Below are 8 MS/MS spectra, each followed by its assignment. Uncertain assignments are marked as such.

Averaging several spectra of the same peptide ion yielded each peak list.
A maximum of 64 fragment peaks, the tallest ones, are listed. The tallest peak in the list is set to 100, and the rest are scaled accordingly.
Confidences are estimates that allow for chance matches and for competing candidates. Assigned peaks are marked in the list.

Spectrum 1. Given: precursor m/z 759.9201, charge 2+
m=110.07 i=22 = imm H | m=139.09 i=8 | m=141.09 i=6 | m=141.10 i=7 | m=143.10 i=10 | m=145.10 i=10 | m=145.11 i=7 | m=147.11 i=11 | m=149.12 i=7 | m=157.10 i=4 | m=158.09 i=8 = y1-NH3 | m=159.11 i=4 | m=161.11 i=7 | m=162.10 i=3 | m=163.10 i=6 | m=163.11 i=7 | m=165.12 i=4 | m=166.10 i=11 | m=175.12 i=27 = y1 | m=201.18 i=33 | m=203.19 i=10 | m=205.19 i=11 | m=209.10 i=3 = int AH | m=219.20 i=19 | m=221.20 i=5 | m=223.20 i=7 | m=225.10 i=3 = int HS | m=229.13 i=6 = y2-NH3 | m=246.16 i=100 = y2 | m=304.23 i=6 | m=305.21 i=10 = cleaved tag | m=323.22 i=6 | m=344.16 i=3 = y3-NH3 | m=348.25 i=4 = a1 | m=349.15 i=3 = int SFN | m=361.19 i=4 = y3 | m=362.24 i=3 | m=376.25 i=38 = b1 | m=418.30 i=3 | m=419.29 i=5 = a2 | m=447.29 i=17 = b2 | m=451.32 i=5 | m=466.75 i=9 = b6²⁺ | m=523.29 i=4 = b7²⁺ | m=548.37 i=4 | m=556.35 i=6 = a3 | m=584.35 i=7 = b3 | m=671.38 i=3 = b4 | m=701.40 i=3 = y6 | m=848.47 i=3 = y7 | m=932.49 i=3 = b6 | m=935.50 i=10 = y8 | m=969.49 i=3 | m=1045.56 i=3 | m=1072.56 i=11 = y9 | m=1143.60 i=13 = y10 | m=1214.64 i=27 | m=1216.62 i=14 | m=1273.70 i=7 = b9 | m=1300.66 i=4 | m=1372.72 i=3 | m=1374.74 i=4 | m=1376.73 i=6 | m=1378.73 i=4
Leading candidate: [iTRAQ8plex]-AAHSFNLLDAR - 99%
Bond coverage: 10 of 10

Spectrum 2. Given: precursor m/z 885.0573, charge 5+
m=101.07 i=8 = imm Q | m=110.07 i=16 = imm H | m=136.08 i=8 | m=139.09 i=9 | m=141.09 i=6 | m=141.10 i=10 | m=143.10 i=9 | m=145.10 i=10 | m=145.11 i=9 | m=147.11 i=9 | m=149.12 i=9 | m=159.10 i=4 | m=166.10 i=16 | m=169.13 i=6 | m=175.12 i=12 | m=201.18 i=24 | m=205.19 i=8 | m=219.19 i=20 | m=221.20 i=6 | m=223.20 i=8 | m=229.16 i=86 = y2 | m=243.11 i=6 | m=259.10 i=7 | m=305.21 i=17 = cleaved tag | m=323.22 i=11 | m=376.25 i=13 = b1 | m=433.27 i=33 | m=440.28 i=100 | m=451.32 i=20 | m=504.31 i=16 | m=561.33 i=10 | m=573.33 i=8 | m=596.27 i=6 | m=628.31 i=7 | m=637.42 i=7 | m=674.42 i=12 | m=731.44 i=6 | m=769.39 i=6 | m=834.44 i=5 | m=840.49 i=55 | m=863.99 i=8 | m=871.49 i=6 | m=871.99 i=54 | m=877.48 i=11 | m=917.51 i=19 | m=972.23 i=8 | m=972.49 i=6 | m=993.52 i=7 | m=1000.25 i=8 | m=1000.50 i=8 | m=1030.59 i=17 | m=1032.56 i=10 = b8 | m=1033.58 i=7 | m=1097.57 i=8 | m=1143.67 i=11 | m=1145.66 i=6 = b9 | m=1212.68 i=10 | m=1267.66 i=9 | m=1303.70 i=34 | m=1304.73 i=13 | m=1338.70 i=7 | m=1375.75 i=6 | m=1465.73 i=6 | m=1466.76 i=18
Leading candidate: [iTRAQ8plex]-AVESVGGQLLITADHGNAEQMRDPATGQAHTAHTNLPVPL - 60% or anything else - 40%

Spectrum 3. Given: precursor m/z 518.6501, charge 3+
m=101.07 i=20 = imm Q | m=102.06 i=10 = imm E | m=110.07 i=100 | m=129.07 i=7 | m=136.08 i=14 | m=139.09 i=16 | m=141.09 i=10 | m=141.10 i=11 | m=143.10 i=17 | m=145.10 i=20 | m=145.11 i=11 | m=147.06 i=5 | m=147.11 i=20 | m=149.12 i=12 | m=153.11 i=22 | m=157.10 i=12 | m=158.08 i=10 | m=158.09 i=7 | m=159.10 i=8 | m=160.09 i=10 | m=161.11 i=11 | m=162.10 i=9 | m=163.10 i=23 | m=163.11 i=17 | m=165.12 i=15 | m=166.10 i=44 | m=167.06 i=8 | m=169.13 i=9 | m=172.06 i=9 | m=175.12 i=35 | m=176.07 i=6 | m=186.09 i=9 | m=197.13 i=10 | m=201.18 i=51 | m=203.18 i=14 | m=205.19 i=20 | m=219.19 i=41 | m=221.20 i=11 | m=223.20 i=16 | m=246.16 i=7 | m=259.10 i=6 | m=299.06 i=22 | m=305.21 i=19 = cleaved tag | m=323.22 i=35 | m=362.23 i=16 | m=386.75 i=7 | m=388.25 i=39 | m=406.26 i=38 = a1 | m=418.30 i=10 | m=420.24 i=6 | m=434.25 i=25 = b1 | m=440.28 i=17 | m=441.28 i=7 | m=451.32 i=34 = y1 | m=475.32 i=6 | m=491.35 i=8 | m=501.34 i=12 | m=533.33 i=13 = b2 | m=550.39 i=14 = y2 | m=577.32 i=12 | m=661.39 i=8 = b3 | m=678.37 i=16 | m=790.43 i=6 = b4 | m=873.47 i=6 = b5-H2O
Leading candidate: [iTRAQ8plex]-EVQETIVK[iTRAQ8plex] - 90%
Bond coverage: 6 of 7

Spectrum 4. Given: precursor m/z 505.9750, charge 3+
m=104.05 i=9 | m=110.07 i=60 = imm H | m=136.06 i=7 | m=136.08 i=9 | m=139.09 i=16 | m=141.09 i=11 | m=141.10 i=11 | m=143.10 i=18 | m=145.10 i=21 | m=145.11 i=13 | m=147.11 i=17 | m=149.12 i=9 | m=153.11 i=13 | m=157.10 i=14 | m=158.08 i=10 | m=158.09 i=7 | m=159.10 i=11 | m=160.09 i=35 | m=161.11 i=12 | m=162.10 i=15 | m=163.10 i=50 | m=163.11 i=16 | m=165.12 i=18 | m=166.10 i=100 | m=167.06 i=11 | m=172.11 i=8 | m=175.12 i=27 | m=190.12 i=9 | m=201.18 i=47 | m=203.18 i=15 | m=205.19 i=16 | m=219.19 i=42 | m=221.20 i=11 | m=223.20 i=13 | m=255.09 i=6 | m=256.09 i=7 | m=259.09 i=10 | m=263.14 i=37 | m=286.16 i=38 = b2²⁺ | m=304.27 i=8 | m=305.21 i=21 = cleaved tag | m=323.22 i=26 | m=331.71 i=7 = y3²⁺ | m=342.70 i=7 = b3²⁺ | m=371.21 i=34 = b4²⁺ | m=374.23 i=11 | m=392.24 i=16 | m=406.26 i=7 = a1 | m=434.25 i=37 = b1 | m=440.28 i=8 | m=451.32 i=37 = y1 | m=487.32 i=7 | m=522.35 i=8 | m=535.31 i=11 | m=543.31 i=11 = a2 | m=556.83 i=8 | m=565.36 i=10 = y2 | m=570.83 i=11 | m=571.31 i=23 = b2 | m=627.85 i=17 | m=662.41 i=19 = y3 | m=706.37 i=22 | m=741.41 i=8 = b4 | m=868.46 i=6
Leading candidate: [iTRAQ8plex]-EHLGLPNK[iTRAQ8plex] - 99%
Bond coverage: 7 of 7

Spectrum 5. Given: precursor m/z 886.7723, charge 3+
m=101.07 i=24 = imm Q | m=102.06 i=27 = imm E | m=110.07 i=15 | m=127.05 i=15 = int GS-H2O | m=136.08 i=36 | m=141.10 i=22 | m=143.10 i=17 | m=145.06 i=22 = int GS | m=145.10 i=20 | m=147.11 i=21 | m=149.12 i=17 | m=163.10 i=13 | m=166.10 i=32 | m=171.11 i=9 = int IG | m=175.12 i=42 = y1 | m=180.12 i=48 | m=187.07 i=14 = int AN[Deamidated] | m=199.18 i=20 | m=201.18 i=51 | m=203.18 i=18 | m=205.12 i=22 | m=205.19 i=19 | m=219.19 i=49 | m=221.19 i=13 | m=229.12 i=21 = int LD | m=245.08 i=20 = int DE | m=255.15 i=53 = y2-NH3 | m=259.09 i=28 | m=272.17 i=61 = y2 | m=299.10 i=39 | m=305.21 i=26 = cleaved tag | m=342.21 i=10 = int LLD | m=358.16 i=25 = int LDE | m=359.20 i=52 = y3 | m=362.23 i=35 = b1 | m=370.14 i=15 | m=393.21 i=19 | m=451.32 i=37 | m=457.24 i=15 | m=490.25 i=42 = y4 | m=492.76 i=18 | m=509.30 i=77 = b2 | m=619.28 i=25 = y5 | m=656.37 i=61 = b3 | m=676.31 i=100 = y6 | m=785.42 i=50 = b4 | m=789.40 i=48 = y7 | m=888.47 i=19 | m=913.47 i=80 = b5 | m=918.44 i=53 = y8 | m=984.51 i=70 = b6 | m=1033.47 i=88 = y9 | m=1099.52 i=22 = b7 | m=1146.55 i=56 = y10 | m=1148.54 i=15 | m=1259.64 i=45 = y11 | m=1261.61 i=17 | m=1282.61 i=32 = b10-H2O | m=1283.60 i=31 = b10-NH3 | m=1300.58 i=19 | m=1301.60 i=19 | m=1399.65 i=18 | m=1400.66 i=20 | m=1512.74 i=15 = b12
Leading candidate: [iTRAQ8plex]-GFFEQAN[Deamidated]GGSVLLDEIGEMSPR - 99%
Bond coverage: 18 of 21

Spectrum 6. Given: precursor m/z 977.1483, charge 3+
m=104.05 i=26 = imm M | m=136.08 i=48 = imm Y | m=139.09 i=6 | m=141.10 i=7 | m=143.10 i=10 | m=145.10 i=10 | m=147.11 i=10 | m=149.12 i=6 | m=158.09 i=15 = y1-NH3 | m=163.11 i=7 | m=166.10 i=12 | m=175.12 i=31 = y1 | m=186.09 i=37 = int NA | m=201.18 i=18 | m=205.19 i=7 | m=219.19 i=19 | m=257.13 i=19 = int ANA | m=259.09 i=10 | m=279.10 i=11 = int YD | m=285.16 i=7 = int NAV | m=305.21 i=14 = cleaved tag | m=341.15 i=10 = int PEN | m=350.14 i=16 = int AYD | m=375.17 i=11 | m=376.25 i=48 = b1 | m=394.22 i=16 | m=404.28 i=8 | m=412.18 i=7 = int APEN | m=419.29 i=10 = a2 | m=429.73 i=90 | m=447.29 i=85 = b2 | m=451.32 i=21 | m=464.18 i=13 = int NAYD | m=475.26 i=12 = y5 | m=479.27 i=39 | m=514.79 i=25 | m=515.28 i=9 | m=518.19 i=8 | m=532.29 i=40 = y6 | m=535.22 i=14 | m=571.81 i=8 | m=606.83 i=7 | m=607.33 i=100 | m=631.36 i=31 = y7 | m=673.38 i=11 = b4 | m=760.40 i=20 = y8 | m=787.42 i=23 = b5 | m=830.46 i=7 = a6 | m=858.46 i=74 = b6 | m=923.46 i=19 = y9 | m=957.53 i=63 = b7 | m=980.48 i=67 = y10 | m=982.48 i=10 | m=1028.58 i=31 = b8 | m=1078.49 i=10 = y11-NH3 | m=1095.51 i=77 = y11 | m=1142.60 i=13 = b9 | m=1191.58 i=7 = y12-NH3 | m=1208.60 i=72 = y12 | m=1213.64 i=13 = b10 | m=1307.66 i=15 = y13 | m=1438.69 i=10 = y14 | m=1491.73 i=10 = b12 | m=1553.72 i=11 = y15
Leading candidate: [iTRAQ8plex]-AAPENAVANAYDMVIN[Deamidated]GYEVGGGSVR - 99%
Bond coverage: 21 of 25

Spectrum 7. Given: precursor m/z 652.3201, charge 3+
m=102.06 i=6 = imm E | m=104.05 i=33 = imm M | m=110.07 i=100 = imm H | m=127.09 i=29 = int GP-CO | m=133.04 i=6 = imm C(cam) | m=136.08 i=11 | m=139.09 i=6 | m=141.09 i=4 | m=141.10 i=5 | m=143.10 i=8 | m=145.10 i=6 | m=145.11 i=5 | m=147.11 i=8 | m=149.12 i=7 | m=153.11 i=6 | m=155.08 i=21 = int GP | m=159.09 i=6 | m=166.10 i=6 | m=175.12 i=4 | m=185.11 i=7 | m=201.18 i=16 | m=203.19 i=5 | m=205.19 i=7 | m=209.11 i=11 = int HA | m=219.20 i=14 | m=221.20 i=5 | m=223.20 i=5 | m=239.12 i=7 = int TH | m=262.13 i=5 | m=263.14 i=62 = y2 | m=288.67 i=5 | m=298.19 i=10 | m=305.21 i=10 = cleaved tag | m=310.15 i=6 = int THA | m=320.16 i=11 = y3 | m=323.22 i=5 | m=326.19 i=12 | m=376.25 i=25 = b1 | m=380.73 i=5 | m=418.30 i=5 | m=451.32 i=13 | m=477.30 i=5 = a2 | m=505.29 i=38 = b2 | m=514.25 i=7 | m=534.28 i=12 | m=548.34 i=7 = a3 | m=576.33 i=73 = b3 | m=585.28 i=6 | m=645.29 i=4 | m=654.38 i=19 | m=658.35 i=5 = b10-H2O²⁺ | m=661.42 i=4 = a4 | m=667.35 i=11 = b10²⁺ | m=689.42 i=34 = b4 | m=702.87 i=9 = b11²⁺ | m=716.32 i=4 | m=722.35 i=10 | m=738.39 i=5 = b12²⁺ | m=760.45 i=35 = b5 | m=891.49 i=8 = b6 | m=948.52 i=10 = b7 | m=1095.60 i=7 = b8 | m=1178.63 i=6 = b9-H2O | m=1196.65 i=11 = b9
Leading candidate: [iTRAQ8plex]-AEALAMGFTHAAC[Carbamidomethyl]GPF - 99%
Bond coverage: 14 of 15

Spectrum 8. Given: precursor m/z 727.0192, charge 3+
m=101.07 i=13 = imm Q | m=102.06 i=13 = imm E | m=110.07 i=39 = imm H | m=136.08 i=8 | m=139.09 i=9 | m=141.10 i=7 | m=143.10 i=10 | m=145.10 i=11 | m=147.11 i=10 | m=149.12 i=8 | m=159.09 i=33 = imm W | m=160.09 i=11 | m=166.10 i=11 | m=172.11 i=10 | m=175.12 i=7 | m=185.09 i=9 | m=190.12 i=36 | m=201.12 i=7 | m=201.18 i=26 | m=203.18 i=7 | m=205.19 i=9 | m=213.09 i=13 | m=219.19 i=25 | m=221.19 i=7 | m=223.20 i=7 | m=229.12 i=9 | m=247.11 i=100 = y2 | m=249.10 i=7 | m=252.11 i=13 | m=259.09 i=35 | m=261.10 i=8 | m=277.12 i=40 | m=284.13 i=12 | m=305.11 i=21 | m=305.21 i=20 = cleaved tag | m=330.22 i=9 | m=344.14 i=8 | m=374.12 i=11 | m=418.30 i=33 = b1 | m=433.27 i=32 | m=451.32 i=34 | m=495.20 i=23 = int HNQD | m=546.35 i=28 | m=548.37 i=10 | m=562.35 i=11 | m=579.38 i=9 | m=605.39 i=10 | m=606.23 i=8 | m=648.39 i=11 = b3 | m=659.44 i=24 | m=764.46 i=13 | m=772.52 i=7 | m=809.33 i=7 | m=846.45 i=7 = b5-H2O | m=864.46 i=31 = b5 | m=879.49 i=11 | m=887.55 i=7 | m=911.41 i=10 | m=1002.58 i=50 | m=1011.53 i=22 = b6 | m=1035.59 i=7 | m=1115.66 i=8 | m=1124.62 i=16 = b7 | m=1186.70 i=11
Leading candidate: [iTRAQ8plex]-ITESEFLWQHNQDPM - 90%
Bond coverage: 6 of 14

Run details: Material from Escherichia coli was analysed. Tandem mass spectra were obtained by HCD.